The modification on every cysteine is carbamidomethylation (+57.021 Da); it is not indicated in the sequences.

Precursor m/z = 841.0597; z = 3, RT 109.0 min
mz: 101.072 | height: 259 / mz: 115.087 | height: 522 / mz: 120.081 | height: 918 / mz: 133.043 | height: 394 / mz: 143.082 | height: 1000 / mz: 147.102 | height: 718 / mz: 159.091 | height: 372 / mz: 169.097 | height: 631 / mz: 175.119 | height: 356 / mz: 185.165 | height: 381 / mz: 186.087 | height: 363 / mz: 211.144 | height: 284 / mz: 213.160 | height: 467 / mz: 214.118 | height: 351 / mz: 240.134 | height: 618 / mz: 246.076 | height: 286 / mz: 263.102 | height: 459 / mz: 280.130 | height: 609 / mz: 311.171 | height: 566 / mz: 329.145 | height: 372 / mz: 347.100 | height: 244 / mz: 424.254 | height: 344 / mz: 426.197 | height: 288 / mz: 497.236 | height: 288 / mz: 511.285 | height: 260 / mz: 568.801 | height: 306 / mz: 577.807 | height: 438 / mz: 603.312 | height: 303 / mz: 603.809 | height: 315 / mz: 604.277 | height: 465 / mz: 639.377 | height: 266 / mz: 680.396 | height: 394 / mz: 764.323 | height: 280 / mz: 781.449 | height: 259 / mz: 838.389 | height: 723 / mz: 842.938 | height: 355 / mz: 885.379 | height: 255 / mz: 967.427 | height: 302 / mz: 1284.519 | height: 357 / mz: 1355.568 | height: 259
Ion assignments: 175.119 -> y1 +R; 604.277 -> y8; 838.389 -> y10 +PH; 967.427 -> y11 +E; 1284.519 -> y14 +SDD; 1355.568 -> y15 +A; 764.323 -> y17++ +TA; 885.379 -> y19++ +LE; 143.082 -> b2 +AA; 214.118 -> b3 +A; 329.145 -> b4 +D; 426.197 -> b5 +P; 497.236 -> b6 +A; 115.087 -> a2; 240.134 -> PAA internal; 311.171 -> PAAA internal; 424.254 -> PAAAL internal
Sequence: AAADPAAALLETAASDDEPHGGSGGGGR (90%)
Modified residues: none
Molecular formula: C102H161N33O42
Mass error: +3.8 ppm
Intensity explained: 44%
Bonds covered: 13 of 27
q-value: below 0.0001
Source protein: Uncharacterized protein (CHLRE_16g654800v5, A0A2K3CT47)
Protein positions: 2974-3001
Protein's organism: Chlamydomonas reinhardtii
Neutral mass: 2520.157 Da
Stretches of unproven order: A7-L9, L10-E11, T12-A13, S15-D17, P19-H20, G21-G27

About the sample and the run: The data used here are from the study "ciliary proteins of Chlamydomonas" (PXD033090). The sample was prepared from Chlamydomonas reinhardtii. Sample conditions: strain: 21gr (CC-1690, mt+); genotype: wild type; material: cilia. The proteins were cleaved with trypsin. Data were collected with HCD fragmentation on Q Exactive HF.